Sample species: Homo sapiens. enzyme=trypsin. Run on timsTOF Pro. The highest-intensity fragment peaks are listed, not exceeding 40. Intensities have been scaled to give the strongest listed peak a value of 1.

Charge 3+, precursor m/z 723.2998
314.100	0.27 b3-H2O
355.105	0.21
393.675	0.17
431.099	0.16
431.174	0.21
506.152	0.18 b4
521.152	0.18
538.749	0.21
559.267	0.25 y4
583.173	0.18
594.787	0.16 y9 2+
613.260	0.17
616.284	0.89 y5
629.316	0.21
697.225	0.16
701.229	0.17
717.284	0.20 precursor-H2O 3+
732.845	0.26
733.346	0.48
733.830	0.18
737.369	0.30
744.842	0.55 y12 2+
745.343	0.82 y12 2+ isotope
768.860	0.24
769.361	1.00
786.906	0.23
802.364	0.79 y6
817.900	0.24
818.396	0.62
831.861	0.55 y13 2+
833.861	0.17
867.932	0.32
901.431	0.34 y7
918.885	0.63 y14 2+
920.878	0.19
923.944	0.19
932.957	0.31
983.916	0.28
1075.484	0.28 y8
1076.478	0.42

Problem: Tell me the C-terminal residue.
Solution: The residue is lysine (K).

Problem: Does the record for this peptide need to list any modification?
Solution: Yes, modified as follows: propionamide on C4, propionamide on C5, propionamide on C10 and propionamide on C15.

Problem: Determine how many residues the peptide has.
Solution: Number of residues: 17.

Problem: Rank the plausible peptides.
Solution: DSEC[Propionamide]C[Propionamide]GDQLC[Propionamide]VWGHC[Propionamide]TK (confidence 99%)

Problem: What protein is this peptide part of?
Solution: Dickkopf-related protein 3 (DKK3, Q9UBP4), residues 181 to 197.

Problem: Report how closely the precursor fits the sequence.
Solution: Expected m/z 723.2936; deviation +8.5 ppm.

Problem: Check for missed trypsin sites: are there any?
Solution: Count: 0.